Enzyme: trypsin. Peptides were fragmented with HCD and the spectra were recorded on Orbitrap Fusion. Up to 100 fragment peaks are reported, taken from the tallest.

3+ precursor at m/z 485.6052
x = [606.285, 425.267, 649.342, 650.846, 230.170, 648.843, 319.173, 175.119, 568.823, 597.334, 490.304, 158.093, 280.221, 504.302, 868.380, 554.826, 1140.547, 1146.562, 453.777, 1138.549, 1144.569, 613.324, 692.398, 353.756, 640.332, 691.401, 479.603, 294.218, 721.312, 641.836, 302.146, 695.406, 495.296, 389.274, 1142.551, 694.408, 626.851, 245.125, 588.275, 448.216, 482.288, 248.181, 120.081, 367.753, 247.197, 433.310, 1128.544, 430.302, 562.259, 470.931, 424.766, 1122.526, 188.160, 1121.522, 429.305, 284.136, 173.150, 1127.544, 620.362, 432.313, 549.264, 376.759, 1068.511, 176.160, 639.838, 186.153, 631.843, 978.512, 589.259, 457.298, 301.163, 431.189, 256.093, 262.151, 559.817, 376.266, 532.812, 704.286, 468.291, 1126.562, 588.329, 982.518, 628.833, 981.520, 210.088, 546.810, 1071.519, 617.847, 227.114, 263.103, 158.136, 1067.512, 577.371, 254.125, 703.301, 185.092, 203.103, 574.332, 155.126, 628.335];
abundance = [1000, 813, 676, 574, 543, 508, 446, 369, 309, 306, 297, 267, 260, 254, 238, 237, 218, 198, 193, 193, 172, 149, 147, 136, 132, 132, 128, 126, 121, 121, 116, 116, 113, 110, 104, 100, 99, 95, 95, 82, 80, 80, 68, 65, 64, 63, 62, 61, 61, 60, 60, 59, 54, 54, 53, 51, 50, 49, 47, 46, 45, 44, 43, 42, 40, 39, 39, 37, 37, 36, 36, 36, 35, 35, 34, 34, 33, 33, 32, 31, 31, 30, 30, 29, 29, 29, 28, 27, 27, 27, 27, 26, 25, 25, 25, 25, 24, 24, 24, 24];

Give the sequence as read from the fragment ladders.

The precursor appears at m/z 485.6052 with charge 3+; its neutral mass is 1453.794 Da.

y series read C-terminus first; origin at water plus a proton (19.018):
y1 175.119: +156.101 = R
y2 262.151: +87.032 = S
y3 319.173: +57.022 = G
y4 448.216: +129.043 = E
y5 549.264: +101.048 = T
y6 606.285: +57.021 = G
y7 721.312: +115.027 = D
y8 868.380: +147.068 = F
From the final y ion to the full peptide (MH+): 586.42 = K(+229.16) with the terminal +229.16

The sequence assigned to this spectrum is [+229.1629]-K[+229.1629]FDGTEGSR, and its computed mass is 1453.793 Da.

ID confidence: confident, 99%
Assigned peaks:
* 175.119 = y1
* 262.151 = y2
* 319.173 = y3
* 448.216 = y4
* 549.264 = y5
* 606.285 = y6
* 721.312 = y7
* 868.380 = y8
* 294.218 = b1++
* 367.753 = b2++
* 425.267 = b3++
* 453.777 = b4++
* 504.302 = b5++
* 568.823 = b6++
* 597.334 = b7++
* 158.093 = y1-NH3
* 245.125 = y2-NH3
* 301.163 = y3-H2O
* 302.146 = y3-NH3
* 431.189 = y4-NH3
* 588.275 = y6-H2O
* 589.259 = y6-NH3
* 703.301 = y7-H2O
* 704.286 = y7-NH3
* 495.296 = b5-H2O++
* 559.817 = b6-H2O++
* 588.329 = b7-H2O++
* 631.843 = b8-H2O++
* 479.603 = p-H2O+++
* 263.103 = internal FD
* 120.081 = immonium F
* 230.170 = tag ion